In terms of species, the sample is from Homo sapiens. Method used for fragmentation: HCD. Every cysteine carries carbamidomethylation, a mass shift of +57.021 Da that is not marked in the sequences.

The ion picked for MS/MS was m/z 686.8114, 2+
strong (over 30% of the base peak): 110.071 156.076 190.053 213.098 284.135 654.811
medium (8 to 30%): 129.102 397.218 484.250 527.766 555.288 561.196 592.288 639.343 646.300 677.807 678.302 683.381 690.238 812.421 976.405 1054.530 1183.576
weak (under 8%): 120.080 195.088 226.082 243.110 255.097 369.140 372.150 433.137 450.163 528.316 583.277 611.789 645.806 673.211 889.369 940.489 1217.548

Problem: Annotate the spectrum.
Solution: 110.071 -> imm H, 156.076 -> y1+, 190.053 -> b1+, 195.088 -> y2-H2O+, 213.098 -> y2+, 243.110 -> NQ internal, 255.097 -> b2-CH4SO+, 284.135 -> y3+, 369.140 -> b3-CH4SO+, 372.150 -> ENQ internal, 397.218 -> y4+, 433.137 -> b3+, 484.250 -> y5+, 527.766 -> y10++, 555.288 -> y6+, 561.196 -> b4+, 583.277 -> y11-H2O++, 592.288 -> y11++, 654.811 -> precursor-CH4SO++, 673.211 -> b5-NH3+, 677.807 -> precursor-H2O++, 678.302 -> precursor-NH3++, 683.381 -> y7+, 690.238 -> b5+, 812.421 -> y8+, 889.369 -> b7+, 940.489 -> y9+, 976.405 -> b8+, 1054.530 -> y10+, 1183.576 -> y11+, 1217.548 -> b11+

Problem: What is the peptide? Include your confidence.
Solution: {"(+42.01)-M(+15.99)ENQEKASIAGH": "99%"}

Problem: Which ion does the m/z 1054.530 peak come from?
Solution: It is y10+ at m/z 1054.530: the last 10 residues (NQEKASIAGH), charge 1+.

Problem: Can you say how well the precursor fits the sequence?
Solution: Against the calculated m/z of 686.8117, the error is -0.5 ppm.